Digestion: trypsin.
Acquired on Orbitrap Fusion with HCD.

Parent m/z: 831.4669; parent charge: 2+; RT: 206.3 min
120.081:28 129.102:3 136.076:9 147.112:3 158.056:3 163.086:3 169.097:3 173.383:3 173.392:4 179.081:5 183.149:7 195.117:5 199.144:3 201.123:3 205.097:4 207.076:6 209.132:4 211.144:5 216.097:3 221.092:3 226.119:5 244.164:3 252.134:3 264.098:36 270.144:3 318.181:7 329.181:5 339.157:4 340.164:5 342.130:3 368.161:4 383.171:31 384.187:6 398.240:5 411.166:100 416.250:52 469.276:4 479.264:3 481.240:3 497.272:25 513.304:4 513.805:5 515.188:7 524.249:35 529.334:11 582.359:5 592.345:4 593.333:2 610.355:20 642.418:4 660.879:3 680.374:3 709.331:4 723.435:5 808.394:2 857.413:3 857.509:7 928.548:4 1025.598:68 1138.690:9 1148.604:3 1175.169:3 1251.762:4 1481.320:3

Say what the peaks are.
  120.081 immonium F
  129.102 y1-H2O
  136.076 immonium Y
  147.112 y1
  169.097 internal PA
  179.081 a1
  183.149 internal LP-CO
  201.123 y2-NH3
  205.097 internal GF
  207.076 b1
  211.144 internal LP
  216.097 internal SQ
  252.134 internal PTA-H2O
  264.098 b2
  270.144 internal PTA
  318.181 internal GFL
  329.181 internal SQI
  383.171 a3
  384.187 internal PASQ
  398.240 y4-H2O
  411.166 b3
  416.250 y4
  497.272 internal PASQI
  513.304 y10^2
  513.805 y10^2 13C
  524.249 b4
  529.334 y5
  610.355 internal PASQII
  642.418 y6
  857.509 y8
  928.548 y9
  1025.598 y10
  1138.690 y11
  1251.762 y12

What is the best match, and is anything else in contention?
[Carbamyl]-YGFLLPASQIIPTAK
Chance of being right: 90%
Other contenders: none

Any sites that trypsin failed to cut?
It has none.

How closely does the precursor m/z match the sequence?
The deviation from the calculated m/z of 831.4667 is +0.2 ppm.

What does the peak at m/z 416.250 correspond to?
Ion y4 is the peak at m/z 416.250: the last 4 residues (PTAK), charge 1+.

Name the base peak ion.
m/z 411.166: b3, the first 3 residues (YGF), charge 1+.